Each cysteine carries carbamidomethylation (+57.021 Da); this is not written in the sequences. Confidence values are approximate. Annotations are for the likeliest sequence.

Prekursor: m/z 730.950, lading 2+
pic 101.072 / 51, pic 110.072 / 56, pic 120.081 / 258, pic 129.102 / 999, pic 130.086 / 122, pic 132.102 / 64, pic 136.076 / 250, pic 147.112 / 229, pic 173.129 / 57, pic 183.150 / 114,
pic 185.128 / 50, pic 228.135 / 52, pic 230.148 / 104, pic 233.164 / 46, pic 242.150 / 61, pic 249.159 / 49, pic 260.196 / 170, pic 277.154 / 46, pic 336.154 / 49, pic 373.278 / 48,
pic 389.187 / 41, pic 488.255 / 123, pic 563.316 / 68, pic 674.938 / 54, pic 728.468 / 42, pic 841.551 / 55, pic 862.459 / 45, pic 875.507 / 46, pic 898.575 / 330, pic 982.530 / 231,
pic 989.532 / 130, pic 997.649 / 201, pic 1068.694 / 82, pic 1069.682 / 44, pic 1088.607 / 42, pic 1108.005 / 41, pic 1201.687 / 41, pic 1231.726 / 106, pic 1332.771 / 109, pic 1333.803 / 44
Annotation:
129.102 → y1-H2O
898.575 → y8
136.076 → Y immonium
147.112 → y1
997.649 → y9
260.196 → y2
989.532 → b9
130.086 → y1-NH3
1332.771 → y12
1231.726 → y11
230.148 → b2
1068.694 → y10
563.316 → b5
242.150 → int. IQ
841.551 → y7
228.135 → int. QV
101.072 → Q immonium
336.154 → int. TYA
373.278 → y3
728.468 → y6
1088.607 → b10
1201.687 → b11
Putative peptide: KTYAVGIQQVLLK
Estimated probability: 99%
Mods: none | Formula: C68H117N17O18 | Monoisotopic mass: 1459.8762 Da | Bonds covered: 11 of 12 | From protein: Importin-8 (IPO8, O15397) | Organism: Homo sapiens | Observed mass: 1459.885 Da | Residues the ladder does not order: none

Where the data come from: Source species: Homo sapiens. Recorded for this sample: strain: SUP-B15; material: cells; extract: HLA class I bound peptides (immunoprecipitation); method: Q Exactive. Fragmentation was done with HCD.